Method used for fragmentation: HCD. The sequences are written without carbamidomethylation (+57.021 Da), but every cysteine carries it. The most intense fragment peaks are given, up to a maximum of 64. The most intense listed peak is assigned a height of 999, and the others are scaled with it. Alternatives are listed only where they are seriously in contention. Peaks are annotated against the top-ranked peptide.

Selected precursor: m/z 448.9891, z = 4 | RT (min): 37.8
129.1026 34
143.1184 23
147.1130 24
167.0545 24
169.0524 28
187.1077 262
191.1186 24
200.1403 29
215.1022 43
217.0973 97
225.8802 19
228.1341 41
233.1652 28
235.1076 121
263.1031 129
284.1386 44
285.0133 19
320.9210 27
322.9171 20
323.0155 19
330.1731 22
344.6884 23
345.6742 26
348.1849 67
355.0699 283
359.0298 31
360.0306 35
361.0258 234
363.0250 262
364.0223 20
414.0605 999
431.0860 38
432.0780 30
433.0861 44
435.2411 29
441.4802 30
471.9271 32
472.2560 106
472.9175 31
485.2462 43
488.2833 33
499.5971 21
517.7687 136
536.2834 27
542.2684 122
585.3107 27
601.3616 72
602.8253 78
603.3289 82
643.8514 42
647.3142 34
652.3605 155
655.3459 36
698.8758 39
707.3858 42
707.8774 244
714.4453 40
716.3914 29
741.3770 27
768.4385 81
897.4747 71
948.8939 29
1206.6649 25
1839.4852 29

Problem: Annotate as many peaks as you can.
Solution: 147.1130 y1 +K, 348.1849 y4 +GSG, 485.2462 y5 +H, 542.2684 y6 +G, 655.3459 y7 +L, 768.4385 y8 +L, 897.4747 y9 +E, 517.7687 y10^2 +H, 602.8253 y12^2 +GL, 652.3605 y13^2 +V, 435.2411 y13^3, 716.3914 y14^2 +Q, 263.1031 b2 +FD, 129.1026 y1-18, 187.1077 y2-17, 330.1731 y4-18, 643.8514 y13-17^2, 707.3858 y14-18^2, 707.8774 y14-17^2, 235.1076 a2, 603.3289 y12^2 M+1

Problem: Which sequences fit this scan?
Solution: FDVQVGLHELLGHGSGK (0.99)